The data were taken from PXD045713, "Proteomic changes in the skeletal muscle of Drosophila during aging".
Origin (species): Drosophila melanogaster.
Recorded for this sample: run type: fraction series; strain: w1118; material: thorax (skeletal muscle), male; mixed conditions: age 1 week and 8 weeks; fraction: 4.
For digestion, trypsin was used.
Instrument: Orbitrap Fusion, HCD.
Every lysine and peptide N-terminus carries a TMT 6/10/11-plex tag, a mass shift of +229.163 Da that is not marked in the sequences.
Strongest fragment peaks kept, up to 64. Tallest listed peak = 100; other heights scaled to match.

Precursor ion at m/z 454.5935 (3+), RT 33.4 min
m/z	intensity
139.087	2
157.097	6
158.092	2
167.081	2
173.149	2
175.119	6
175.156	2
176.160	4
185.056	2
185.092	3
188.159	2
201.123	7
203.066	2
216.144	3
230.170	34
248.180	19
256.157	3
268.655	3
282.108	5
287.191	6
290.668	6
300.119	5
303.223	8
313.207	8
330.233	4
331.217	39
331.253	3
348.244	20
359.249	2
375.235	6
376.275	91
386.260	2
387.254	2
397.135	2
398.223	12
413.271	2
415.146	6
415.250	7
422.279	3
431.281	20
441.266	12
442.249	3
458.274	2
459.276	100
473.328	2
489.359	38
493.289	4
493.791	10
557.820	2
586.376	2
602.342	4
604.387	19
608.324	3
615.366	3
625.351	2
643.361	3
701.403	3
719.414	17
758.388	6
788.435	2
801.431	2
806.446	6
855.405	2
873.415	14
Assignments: y1 +K at 376.28, y2 +L at 489.36, y3 +D at 604.39, y4 +D at 719.41, y5 +S at 806.45, b1 +T at 331.22, b2 +Q at 459.28, b4 +PS at 643.36, b5 +D at 758.39, b6 +D at 873.42, y1-NH3 at 359.25, y3-H2O at 586.38, y4-H2O at 701.40, y5-H2O at 788.44, b2-H2O at 441.27, b2-NH3 at 442.25, b4-H2O at 625.35, b6-H2O at 855.41, a1 at 303.22, a2 at 431.28, a4 at 615.37, internal-PS-CO at 157.10, internal-PS-H2O at 167.08, internal-SD-H2O at 185.06, internal-PS at 185.09, internal-SD at 203.07, internal-PSD-H2O at 282.11, internal-PSD at 300.12, internal-PSDD at 415.15, cleaved tag at 230.17
What it could be:
1. TQPSDDLK - 0.99
Mods: only the fixed ones
Calculated monoisotopic mass: 1360.7604 Da
Precursor error: -1.3 ppm
Backbone bonds with an ion: 7 of 7
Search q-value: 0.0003
Protein: Superoxide dismutase [Mn], mitochondrial (Sod2, Q00637)
Protein positions: 103-110
Neutral mass: 1360.759 Da